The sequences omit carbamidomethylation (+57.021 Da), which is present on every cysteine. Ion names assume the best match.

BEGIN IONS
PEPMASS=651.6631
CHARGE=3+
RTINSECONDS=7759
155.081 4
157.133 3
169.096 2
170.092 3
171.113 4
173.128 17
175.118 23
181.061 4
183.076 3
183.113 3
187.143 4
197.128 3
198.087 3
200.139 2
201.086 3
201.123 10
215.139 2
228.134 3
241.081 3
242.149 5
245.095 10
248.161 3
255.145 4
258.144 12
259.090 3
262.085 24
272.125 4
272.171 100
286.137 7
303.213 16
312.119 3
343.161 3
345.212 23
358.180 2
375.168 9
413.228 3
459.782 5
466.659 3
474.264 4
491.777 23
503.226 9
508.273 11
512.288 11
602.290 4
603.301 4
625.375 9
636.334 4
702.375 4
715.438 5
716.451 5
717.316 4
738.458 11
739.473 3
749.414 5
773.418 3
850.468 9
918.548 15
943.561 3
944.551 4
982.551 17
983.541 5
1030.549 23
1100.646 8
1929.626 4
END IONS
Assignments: 175.118 is y(1), 413.228 is y(3), 512.288 is y(4), 625.375 is y(5), 738.458 is y(6), 982.551 is y(8), 491.777 is y(8)^2+, 201.086 is b(2), 918.548 is y(8)-CH4SO, 183.076 is b(2)-H2O, 312.119 is b(3)-H2O
Candidates:
- EAEEQDGLVPM[Oxidation]ILVTHR (good)
Modifications: oxidation on M11
Calculated monoisotopic mass: 1951.9673 Da
Mass error: +0.1 ppm
Intensity explained: 22%
Bond coverage: 7 of 16
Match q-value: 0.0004
Protein: Homoserine dehydrogenase (hom, P29365)
Organism: Pseudomonas aeruginosa
Measured neutral mass: 1951.967 Da

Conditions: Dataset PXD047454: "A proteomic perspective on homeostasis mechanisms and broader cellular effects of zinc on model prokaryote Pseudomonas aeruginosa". Sample from Pseudomonas aeruginosa PAO1. The sample: material: cells; medium: M9 minimal medium; time: 16 h (mid-log phase). Digestion protease: trypsin. These spectra were measured on Q Exactive.